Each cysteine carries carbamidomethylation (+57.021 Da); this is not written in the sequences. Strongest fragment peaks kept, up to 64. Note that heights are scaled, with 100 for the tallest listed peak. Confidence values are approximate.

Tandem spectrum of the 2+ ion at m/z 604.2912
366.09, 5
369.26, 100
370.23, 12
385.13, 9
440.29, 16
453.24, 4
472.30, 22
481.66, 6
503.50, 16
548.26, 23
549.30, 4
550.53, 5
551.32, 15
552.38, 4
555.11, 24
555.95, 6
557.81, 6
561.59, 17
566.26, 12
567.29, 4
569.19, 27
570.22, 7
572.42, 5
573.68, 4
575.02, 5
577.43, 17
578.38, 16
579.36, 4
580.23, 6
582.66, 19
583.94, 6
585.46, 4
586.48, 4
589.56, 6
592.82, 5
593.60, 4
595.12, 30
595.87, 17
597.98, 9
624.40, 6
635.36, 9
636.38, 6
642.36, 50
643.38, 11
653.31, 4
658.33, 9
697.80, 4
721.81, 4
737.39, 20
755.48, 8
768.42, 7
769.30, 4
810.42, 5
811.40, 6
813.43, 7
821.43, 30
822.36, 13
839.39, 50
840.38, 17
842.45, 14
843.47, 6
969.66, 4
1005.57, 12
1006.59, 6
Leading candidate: MAYSISDAPPR
Certainty: confident, 99%
Also possible: none in contention
PTMs: none | Formula: C52H82N14O17S | Error: -2.0 ppm | Explained intensity: 57% | Precursor neutral mass: 1206.568 Da
Fragment ions: b3 = 366.09, y3 = 369.26, y3 isotope = 370.23, y4 = 440.29, b4 = 453.24, y9++ = 503.50, b5-H2O = 548.26, b5-H2O isotope = 549.30, b5 = 566.26, b5 isotope = 567.29, y6-H2O = 624.40, b6-H2O = 635.36, y6 = 642.36, y6 isotope = 643.38, b6 = 653.31, y7-H2O = 737.39, y7 = 755.48, b7 = 768.42, b7 isotope = 769.30, a8 = 811.40, b8-H2O = 821.43, b8-H2O isotope = 822.36, b8 = 839.39, b8 isotope = 840.38, y8 = 842.45, y8 isotope = 843.47, y9 = 1005.57, y9 isotope = 1006.59

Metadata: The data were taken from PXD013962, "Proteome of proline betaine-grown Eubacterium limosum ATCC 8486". Biological source: Eubacterium limosum. The sample: strain: ATCC 8486; material: cells; medium: defined medium with 50 mM proline betaine; treatment: growth substrate proline betaine. Enzyme used for proteolysis: trypsin. Measurements were performed with Orbitrap Fusion as the instrument. Expect fragment mass errors of up to 0.5 m/z.